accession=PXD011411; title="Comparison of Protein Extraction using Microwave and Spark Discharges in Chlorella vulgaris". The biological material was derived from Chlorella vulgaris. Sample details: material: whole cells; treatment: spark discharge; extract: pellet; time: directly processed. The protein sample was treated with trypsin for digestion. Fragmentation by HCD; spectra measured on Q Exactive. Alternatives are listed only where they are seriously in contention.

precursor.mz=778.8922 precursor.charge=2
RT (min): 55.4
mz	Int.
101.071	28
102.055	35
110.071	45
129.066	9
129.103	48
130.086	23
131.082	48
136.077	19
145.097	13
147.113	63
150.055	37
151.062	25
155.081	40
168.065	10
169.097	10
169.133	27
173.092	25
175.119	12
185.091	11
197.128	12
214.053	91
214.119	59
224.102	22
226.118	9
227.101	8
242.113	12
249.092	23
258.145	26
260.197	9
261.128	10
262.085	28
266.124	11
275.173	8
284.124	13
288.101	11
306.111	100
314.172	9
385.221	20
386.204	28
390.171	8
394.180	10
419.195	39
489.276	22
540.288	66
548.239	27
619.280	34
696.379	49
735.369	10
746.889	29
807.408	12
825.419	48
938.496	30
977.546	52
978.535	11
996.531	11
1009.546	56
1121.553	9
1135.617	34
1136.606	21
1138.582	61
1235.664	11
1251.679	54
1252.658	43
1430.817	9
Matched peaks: {"y1 +K": 147.113, "y2 +Q": 275.173, "y4 +HQ": 540.288, "y6 +GV": 696.379, "y7 +E": 825.419, "y8 +I": 938.496, "y9 +A": 1009.546, "y10 +E": 1138.582, "y11 +L": 1251.679, "b2 +[+57.0215]-TM[+15.9949]": 306.111, "b3 +L": 419.195, "b4 +E": 548.239, "b5 +A": 619.280, "y1-H2O": 129.103, "y1-NH3": 130.086, "y2-NH3": 258.145, "y3-H2O": 385.221, "y3-NH3": 386.204, "y7-H2O": 807.408, "y10-NH3": 1121.553, "b2-CH4SO": 242.113, "b2-H2O": 288.101, "a1": 131.082, "prec-CH4SO++": 746.889, "internal M[+15.9949]L": 261.128, "internal HQ": 266.124, "internal LEA": 314.172, "internal M[+15.9949]LE": 390.171, "internal HQQ": 394.180, "Imm-Q": 101.071, "Imm-E": 102.055, "Imm-H": 110.071}
Candidates: {"[+57.0215]-TM[+15.9949]LEAIEGVHQQK": "90%"}
Precursor mass error: +2.2 ppm
Intensity explained: 59%
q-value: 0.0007
From protein: Uncharacterized protein (D9Q98_003956, A0A9D4YXY1)
Location: 109-121
Taxon: Chlorella vulgaris
Neutral mass: 1555.770 Da